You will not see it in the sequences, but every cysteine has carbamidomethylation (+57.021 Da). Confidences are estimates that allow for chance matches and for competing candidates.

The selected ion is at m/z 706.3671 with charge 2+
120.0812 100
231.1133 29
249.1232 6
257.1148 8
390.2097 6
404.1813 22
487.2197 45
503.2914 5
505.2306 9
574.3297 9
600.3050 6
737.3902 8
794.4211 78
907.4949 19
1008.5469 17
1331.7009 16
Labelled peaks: y3 +QSR = 390.2097; y4 +I = 503.2914; y5 +A = 574.3297; y6 +Y = 737.3902; y7 +G = 794.4211; y8 +I = 907.4949; y9 +T = 1008.5469; b2 +[Formyl]-DI = 257.1148; b3 +F = 404.1813; b4 +T = 505.2306; b4-H2O = 487.2197; b5-H2O = 600.3050; internal FT-H2O = 231.1133; internal FT = 249.1232; imm(F) = 120.0812
Peptide call: [Formyl]-DIFTIGYAIQSR (0.90)
Modifications: formylation on the N-terminus
Theoretical neutral mass: 1410.7143 Da
Mass error: +3.8 ppm
Share of listed intensity explained: 96%
Cleavages seen: 8 of 11
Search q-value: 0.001

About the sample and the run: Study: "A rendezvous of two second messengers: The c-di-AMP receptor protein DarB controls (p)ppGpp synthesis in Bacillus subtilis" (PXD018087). The biological material was derived from Bacillus subtilis subsp. subtilis str. 168. The study sought binding partners of the c-di-AMP receptor protein DarB in Bacillus subtilis. His-tagged DarB immobilised on a Ni-NTA column was incubated with B. subtilis crude extract, with an empty vector column as control. In vivo, Strep-tagged DarB or an empty vector was enriched from cells grown at low or high potassium, and co-eluting proteins were identified by LC-MS/MS of gel bands. The sample: strain: 168; material: affinity pull-down eluate; extract: SDS-PAGE gel band, in-gel trypsin digest. The digestion used trypsin. Fragmentation by HCD.